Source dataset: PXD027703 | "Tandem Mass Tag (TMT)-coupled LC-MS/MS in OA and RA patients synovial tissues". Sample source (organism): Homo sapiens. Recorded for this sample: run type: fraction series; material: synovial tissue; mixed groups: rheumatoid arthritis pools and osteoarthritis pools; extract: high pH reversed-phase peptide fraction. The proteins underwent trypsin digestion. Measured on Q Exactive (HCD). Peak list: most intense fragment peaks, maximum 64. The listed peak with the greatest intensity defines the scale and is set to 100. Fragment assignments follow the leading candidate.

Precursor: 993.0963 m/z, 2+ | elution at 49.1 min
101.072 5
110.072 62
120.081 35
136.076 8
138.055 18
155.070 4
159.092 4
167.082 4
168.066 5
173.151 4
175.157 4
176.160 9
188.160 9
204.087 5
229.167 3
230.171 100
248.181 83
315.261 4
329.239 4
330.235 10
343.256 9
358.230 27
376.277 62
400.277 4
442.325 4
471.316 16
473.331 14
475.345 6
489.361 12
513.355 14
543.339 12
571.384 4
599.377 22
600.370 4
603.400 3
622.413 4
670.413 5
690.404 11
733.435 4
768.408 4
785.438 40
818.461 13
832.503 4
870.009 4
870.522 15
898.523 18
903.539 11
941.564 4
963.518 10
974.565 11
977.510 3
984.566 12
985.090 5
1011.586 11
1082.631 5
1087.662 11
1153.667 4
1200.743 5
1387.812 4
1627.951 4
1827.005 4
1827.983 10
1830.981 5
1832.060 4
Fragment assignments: 376.28 y1 | 489.36 y2 | 603.40 y3 | 832.50 y5 | 903.54 y6 | 974.57 y7 | 1087.66 y8 | 1200.74 y9 | 1627.95 y13 | 358.23 b1 | 471.32 b2 | 599.38 b3 | 670.41 b4 | 785.44 b5 | 898.52 b6 | 1011.59 b7 | 1082.63 b8 | 1153.67 b9 | 768.41 b5-NH3 | 330.24 a1 | 571.38 a3 | 870.52 a6 | 984.57 precursor-NH3^2 | 101.07 imm. Q | 230.17 cleaved tag
Peptide call: [TMT6plex]-QLQADILAATQNLK[TMT6plex]
Probability correct: 99%
Molecular formula: C82[13C]8H155N21[15N]2O26; Precursor error: +2.9 ppm; Precursor neutral mass: 1984.178 Da; Residues the ladder does not order: T10-Q11